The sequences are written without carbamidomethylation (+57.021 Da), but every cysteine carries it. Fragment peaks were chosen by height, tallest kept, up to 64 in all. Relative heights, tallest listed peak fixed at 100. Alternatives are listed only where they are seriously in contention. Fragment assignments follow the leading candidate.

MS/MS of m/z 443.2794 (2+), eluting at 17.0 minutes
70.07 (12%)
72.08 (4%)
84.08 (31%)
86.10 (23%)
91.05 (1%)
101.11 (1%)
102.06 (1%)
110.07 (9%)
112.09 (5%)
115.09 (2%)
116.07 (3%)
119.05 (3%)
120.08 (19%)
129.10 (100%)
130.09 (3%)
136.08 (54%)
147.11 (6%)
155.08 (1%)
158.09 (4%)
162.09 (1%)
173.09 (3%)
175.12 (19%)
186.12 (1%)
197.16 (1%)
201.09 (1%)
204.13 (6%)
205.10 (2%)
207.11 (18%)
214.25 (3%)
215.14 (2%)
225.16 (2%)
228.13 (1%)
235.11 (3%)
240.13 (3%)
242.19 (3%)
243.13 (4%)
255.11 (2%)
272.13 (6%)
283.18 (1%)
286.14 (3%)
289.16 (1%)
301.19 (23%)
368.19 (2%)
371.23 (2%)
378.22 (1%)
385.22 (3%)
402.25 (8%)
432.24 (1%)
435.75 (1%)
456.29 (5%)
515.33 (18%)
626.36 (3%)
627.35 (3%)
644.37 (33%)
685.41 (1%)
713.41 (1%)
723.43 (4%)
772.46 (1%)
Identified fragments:
y5 644.37
K-NH3 immonium 84.08
L/I immonium 86.10
y1 175.12
y4 515.33
y3 402.25
y2-NH3 272.13
R-NH3 immonium 112.09
y1-NH3 158.09
b2 242.19
y5-H2O 626.36
y3-NH3 385.22
b2-NH3 225.16
b3 371.23
y2 289.16
E immonium 102.06
y6 772.46
K immonium 101.11
y6-NH3++ 378.22
Suggested sequence: LKEIINR (99%)
Formula: C39H72N12O11
Calculated monoisotopic mass: 884.5444 Da
Error: -0.1 ppm
Explained intensity: 34%
Cleavages seen: 6 of 6
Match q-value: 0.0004
Precursor neutral mass: 884.544 Da

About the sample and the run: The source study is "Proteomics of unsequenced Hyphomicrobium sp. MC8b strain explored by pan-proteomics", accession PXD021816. Derived from Hyphomicrobium sp. MC8b. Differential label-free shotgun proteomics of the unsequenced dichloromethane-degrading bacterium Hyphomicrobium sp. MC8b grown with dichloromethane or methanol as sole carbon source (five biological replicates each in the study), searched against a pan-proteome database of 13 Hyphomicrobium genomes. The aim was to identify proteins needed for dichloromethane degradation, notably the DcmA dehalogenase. Sample conditions: strain: MC8b; material: cells; medium: mineral minimal medium; time: exponential phase; genome: PRJEB40967. Proteins were cut into peptides with trypsin. Analysis was carried out on Q Exactive HF.